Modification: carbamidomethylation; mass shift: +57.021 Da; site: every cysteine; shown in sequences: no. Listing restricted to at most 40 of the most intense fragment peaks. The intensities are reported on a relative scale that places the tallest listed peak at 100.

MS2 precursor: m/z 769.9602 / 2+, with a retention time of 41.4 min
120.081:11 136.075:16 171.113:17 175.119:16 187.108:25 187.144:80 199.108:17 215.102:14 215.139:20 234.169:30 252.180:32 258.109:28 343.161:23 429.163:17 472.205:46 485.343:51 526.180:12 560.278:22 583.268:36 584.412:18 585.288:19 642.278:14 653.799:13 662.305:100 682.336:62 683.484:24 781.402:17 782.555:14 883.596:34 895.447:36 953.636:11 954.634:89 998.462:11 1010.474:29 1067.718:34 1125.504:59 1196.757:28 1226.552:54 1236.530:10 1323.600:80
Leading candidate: DVQEIATVVVPK[+8.0142]PK[+8.0142] (prob. 99%)
Modifications: a heavy SILAC label on K12 and a heavy SILAC label on K14
Matched intensity: 38%
Protein: Protein LLP homolog (LLPH, Q9BRT6)
Residues: 43-56
Taxon: Homo sapiens
Measured neutral mass: 1537.906 Da
Stretches of unproven order: D1-V2, P11-K12, P13-K14
Annotated peaks: {"187.108": "a2", "215.102": "b2", "234.169": "y2-18", "252.180": "y2", "343.161": "b3", "472.205": "b4", "485.343": "y4", "584.412": "y5", "585.288": "b5", "683.484": "y6", "782.555": "y7", "883.596": "y8", "954.634": "y9", "1067.718": "y10", "1196.757": "y11"}

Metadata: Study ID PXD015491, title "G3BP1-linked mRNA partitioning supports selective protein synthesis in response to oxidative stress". The sample comes from Homo sapiens. Experimental condition: strain: PC-3; material: cells; extract: streptavidin pull-down of APEX-biotinylated proteins; silac mix: light empty-vector APEX control and heavy APEX-G3BP1. The peptides come from proteins digested with trypsin. MS instrument: Orbitrap Fusion Lumos | fragmentation: HCD.